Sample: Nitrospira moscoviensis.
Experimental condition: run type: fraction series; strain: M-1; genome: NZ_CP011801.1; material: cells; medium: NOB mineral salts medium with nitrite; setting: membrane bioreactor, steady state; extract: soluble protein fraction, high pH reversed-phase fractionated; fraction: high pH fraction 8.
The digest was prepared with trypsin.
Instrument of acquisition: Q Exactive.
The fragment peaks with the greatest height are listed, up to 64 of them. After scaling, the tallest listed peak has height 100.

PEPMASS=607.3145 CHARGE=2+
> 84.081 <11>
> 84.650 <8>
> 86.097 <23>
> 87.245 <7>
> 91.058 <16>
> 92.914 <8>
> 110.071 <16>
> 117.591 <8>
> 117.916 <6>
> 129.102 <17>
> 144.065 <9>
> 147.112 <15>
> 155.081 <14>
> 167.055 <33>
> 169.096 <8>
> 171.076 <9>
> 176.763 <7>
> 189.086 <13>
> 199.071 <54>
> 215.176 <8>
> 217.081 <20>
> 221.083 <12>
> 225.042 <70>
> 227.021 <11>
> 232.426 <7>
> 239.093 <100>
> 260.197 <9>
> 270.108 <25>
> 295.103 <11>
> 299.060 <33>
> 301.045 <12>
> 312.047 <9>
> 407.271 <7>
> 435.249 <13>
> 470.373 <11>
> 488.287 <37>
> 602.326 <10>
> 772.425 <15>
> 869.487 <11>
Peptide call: DTAGPAVNPMIK
How sure: very high
Formula: C52H88N14O17S | Calculated mass: 1212.6173 Da | Intensity explained: 38% | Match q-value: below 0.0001 | From protein: K(+)-insensitive pyrophosphate-energized proton pump (hppA, A0A0K2GGC2) | Position in protein: 659-670 | Organism: Nitrospira moscoviensis | Neutral mass: 1212.614 Da | Residues whose order the peaks leave open: D1-T2, A3-G4, A6-V7, P9-M10
Peak labels:
84.081 immonium K-17
86.097 immonium L/I
129.102 y1-18
147.112 y1
189.086 a2
199.071 b2-18
217.081 b2
260.197 y2
270.108 b3-18
435.249 y8(2+)
488.287 y4
602.326 y5
772.425 y7
869.487 y8